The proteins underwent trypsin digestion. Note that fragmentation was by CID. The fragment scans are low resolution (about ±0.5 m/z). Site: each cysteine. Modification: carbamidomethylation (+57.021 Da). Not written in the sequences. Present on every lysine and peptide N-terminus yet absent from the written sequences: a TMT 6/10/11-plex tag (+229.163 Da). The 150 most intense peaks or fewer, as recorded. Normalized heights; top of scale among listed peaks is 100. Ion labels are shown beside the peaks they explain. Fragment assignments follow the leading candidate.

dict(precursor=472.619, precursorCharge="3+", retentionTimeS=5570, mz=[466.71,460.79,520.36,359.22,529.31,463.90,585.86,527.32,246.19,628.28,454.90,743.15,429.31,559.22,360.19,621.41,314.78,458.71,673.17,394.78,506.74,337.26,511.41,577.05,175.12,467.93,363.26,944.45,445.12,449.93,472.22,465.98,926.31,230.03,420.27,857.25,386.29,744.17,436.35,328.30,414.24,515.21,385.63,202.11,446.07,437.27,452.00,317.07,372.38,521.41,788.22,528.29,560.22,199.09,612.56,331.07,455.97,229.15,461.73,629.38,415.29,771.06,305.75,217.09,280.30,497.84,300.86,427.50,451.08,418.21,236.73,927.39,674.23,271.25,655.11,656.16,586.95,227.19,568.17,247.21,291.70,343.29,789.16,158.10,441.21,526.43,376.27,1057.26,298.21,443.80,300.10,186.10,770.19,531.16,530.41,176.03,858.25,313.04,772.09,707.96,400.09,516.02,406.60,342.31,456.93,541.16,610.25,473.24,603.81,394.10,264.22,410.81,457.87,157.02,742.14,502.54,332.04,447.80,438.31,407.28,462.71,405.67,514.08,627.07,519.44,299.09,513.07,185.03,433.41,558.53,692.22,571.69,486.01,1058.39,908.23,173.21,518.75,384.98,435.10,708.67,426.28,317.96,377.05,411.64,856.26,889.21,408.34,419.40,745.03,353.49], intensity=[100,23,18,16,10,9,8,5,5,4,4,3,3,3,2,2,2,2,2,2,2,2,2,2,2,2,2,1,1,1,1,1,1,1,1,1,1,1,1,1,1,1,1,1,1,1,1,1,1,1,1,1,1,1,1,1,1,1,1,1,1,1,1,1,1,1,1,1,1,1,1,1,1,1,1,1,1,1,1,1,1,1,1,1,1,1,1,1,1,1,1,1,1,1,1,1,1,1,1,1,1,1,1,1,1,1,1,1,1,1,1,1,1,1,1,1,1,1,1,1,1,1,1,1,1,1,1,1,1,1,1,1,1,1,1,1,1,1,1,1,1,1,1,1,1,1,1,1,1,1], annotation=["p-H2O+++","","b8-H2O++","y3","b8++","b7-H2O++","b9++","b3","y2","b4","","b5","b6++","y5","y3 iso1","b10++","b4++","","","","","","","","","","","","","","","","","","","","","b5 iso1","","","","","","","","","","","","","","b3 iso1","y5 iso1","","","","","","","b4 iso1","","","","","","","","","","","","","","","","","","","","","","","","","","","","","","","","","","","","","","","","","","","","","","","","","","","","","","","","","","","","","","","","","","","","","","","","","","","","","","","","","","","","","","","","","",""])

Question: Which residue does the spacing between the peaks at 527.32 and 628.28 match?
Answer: The spacing comes out at 100.96. That corresponds to threonine (T), residue mass 101.05.

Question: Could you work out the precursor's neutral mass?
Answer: 1414.835 Da, which is the difference m/z − 1.00728 multiplied by 3.

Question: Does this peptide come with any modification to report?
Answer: No.

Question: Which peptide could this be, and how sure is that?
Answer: IALTDNSLIAR
Probability: 99%

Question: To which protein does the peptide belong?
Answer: Large ribosomal subunit protein uL30 (Rpl7, P14148), residues 189 to 199.

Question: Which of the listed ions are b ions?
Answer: b3, b4, b5, b6, b8, b9 and b10.

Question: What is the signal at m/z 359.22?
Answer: The ion y3 gives the peak at m/z 359.22; it corresponds to the last 3 residues (IAR), charge 1+.

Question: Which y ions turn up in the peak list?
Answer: y2, y3 and y5.